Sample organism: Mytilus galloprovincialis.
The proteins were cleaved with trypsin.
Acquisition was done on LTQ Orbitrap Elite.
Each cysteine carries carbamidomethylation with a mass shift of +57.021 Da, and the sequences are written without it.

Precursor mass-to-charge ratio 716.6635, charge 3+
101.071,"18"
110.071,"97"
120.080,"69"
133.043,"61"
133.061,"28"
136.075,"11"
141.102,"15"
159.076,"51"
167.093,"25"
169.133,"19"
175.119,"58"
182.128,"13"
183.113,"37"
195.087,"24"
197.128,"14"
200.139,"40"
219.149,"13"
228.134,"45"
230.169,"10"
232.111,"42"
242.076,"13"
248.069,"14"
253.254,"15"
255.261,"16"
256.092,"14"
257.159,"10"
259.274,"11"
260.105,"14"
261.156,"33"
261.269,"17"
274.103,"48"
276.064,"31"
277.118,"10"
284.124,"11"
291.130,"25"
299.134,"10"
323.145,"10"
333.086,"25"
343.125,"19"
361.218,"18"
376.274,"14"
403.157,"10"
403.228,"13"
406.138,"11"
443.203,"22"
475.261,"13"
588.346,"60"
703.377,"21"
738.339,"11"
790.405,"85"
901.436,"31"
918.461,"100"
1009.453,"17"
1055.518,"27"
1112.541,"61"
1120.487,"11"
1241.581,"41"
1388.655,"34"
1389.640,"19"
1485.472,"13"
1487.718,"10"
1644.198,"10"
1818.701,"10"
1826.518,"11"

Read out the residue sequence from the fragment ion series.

Given a precursor m/z of 716.6635 and a charge of 3+, the neutral mass equals 2146.969 Da.

y series, C-terminal end first, starting from the mass of water plus a proton (19.018):
y1 175.119: +156.101 = R
y 361.218: +186.099 = maybe W, or S + V; order not shown
y 475.261: +114.043 = N
y 588.346: +113.085 = L/I
y 703.377: +115.031 = D
y 790.405: +87.028 = S
y 918.461: +128.056 = Q
y 1055.518: +137.057 = H
y 1112.541: +57.023 = G
y 1241.581: +129.040 = E
y 1388.655: +147.074 = F
y 1487.718: +99.063 = V
MH+ minus the last y ion: 660.26 = a stretch of undetermined residues

Starting from a proton (1.007), the b series reads from the N-terminus:
b2 159.076: +158.069 = maybe A + S, or G + T; order not shown
b3 274.103: +115.027 = D

The complement of y 1487.718 lies 387.16 from b 274.103: a stretch of undetermined residues

Sequence with mass gaps: [158.069]D[387.16]VFEGHQSDLN[186.099]R. L stands for leucine or isoleucine, which have the same mass.

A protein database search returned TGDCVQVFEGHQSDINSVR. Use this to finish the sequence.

Gap 158.069 -> TG (158.069)
Gap 387.16 -> C[Carbamidomethyl]VQ (387.158)
Gap 186.099 -> SV (186.100)
Peptide mass: 2146.970 Da (calculated).

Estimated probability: 0.99
Labelled peaks: y8 918.461, imm. H 110.071, y7 790.405, imm. F 120.080, imm. C(cam) 133.043, y10 1112.541, y5 588.346, y1 175.119, b2 159.076, b3 274.103, internal VQ 228.134, internal CV-CO 232.111, y11 1241.581, internal VQ-CO 200.139, y12 1388.655, y8-NH3 901.436, internal DC 276.064, y9 1055.518, internal GH-CO 167.093, internal GDC 333.086, internal GH 195.087, y6 703.377, imm. Q 101.071, y3 361.218, internal CV 260.105, internal DC-CO 248.069, b3-H2O 256.092, y4 475.261, y13 1487.718, internal FE 277.118, y2-NH3 257.159, internal GHQ 323.145